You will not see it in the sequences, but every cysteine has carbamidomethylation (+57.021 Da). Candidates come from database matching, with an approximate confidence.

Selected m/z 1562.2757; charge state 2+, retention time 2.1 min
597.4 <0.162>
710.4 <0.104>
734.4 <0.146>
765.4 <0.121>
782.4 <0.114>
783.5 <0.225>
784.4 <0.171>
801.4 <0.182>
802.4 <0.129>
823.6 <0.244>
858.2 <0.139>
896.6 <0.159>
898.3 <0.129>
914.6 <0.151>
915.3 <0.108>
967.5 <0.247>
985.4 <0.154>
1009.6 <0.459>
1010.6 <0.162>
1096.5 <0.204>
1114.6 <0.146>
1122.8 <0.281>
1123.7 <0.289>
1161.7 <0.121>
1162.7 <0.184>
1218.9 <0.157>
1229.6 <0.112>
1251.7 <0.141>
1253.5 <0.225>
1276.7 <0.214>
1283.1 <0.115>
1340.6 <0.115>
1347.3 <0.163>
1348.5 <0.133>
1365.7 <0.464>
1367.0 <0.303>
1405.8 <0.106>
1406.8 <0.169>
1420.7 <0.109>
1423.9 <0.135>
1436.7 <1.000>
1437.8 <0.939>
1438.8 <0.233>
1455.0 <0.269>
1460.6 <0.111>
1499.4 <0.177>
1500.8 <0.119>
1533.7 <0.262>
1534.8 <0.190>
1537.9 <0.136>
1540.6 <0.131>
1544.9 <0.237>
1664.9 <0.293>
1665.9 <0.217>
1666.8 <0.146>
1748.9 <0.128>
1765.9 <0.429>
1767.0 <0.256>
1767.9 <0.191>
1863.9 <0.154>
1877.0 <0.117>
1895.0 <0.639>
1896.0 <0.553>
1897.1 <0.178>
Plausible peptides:
1. SETIEQLIAEDETLDANELGEILHAIEK (99%)
Mods: none
Precursor error: -4.4 ppm
Explained intensity: 63%
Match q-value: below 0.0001
Order not shown by the fragments: S1-I4, E5-Q6, L14-D15, G20-E21, H24-K28
Interpreted peaks:
597.4 <0.162> (y5)
710.4 <0.104> (y6)
734.4 <0.146> (unassigned)
765.4 <0.121> (unassigned)
782.4 <0.114> (unassigned)
783.5 <0.225> (b7-H2O)
784.4 <0.171> (unassigned)
801.4 <0.182> (b7)
802.4 <0.129> (unassigned)
823.6 <0.244> (y7)
858.2 <0.139> (unassigned)
896.6 <0.159> (b8-H2O)
898.3 <0.129> (unassigned)
914.6 <0.151> (b8)
915.3 <0.108> (unassigned)
967.5 <0.247> (b9-H2O)
985.4 <0.154> (b9)
1009.6 <0.459> (y9)
1010.6 <0.162> (y9 isotope)
1096.5 <0.204> (b10-H2O)
1114.6 <0.146> (b10)
1122.8 <0.281> (y10)
1123.7 <0.289> (unassigned)
1161.7 <0.121> (unassigned)
1162.7 <0.184> (unassigned)
1218.9 <0.157> (y22++)
1229.6 <0.112> (b11)
1251.7 <0.141> (y11)
1253.5 <0.225> (unassigned)
1276.7 <0.214> (unassigned)
1283.1 <0.115> (unassigned)
1340.6 <0.115> (b12-H2O)
1347.3 <0.163> (y24++)
1348.5 <0.133> (unassigned)
1365.7 <0.464> (y12)
1367.0 <0.303> (unassigned)
1405.8 <0.106> (unassigned)
1406.8 <0.169> (unassigned)
1420.7 <0.109> (unassigned)
1423.9 <0.135> (unassigned)
1436.7 <1.000> (y13)
1437.8 <0.939> (y13 isotope)
1438.8 <0.233> (unassigned)
1455.0 <0.269> (unassigned)
1460.6 <0.111> (unassigned)
1499.4 <0.177> (unassigned)
1500.8 <0.119> (unassigned)
1533.7 <0.262> (y14-H2O)
1534.8 <0.190> (y14-H2O isotope)
1537.9 <0.136> (unassigned)
1540.6 <0.131> (unassigned)
1544.9 <0.237> (unassigned)
1664.9 <0.293> (y15)
1665.9 <0.217> (y15 isotope)
1666.8 <0.146> (unassigned)
1748.9 <0.128> (y16-NH3)
1765.9 <0.429> (y16)
1767.0 <0.256> (y16 isotope)
1767.9 <0.191> (unassigned)
1863.9 <0.154> (unassigned)
1877.0 <0.117> (y17-H2O)
1895.0 <0.639> (y17)
1896.0 <0.553> (y17 isotope)
1897.1 <0.178> (unassigned)

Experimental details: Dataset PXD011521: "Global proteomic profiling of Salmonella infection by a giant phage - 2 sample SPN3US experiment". Proteolysis was carried out with trypsin. The instrument in this experiment was LTQ Orbitrap Velos. The fragment scans are low resolution (about ±0.5 m/z).